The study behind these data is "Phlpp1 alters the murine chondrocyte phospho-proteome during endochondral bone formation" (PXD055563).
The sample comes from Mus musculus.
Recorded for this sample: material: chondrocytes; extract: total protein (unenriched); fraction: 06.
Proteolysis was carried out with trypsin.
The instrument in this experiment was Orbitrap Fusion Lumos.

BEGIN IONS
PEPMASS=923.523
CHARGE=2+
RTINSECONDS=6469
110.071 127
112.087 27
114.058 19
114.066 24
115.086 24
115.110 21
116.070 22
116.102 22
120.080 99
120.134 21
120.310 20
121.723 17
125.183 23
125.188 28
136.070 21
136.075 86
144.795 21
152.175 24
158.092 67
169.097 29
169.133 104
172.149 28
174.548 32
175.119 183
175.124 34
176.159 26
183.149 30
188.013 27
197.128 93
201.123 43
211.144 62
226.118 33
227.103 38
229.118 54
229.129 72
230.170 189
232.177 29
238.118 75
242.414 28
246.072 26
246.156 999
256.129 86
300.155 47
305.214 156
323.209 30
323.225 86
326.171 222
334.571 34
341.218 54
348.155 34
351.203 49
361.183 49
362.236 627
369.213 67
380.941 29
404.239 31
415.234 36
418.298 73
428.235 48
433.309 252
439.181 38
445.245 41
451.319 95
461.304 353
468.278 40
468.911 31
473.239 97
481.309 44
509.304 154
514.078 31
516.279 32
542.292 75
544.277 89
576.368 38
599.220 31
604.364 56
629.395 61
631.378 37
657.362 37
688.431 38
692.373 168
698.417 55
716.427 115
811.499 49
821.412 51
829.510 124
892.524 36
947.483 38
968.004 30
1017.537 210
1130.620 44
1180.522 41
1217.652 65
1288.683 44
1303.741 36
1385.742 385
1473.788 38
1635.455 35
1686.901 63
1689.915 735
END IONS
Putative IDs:
* (+304.21)-GVPASLPVEFAIDAR | confident, 99%
Modifications: a TMTpro tag on the N-terminus; Calculated mass: 1845.0321 Da; Cleavages seen: 11 of 14; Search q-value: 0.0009; Source protein: Filamin-B (Flnb, Q80X90); Organism: Mus musculus; Peptide ends: one end was not made by the enzyme
Labelled peaks: 175.119 [y1], 246.156 [y2], 361.183 [y3], 692.373 [y6], 821.412 [y7], 1017.537 [y9], 1130.620 [y10], 1217.652 [y11], 1288.683 [y12], 1385.742 [y13], 362.236 [b1], 461.304 [b2], 629.395 [b4], 716.427 [b5], 829.510 [b6], 158.092 [y1-NH3], 229.129 [y2-NH3], 698.417 [b5-H2O], 811.499 [b6-H2O], 433.309 [a2], 688.431 [a5], 169.097 [PA internal], 169.133 [VP-CO internal], 183.149 [LP-CO internal], 197.128 [VP internal], 201.123 [SL internal], 211.144 [LP internal], 229.118 [VE internal], 238.118 [PAS-H2O internal], 256.129 [PAS internal], 300.155 [AID internal], 326.171 [PVE internal], 348.155 [EFA internal], 369.213 [PASL internal], 473.239 [PVEF internal], 544.277 [PVEFA internal], 657.362 [PVEFAI internal], 112.087 [immonium R-NH3], 120.080 [immonium F], 305.214 [intact tag]